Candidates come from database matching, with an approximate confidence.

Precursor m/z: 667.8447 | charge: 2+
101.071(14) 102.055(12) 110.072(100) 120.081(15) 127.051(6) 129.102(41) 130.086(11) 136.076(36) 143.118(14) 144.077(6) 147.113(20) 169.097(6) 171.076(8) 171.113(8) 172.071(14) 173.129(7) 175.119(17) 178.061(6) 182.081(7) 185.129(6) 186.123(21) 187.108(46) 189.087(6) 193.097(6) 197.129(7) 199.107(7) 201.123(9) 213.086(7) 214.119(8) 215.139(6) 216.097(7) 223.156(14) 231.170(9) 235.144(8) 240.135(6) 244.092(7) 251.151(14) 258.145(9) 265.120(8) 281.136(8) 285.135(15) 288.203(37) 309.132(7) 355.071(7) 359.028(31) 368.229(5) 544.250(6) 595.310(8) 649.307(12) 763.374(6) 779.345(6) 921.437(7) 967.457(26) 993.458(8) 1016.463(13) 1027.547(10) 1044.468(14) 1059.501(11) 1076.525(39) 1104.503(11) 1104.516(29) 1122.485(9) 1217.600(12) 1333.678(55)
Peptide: unknown
Precursor neutral mass: 1333.675 Da

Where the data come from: Source organism: Mus musculus. Sample conditions: strain: NOD; material: pancreatic islets. Peptides were produced with trypsin as the protease. Mass spectrometer: timsTOF. Fragment peaks have been charge-reduced to 1+ wherever their charge could be determined.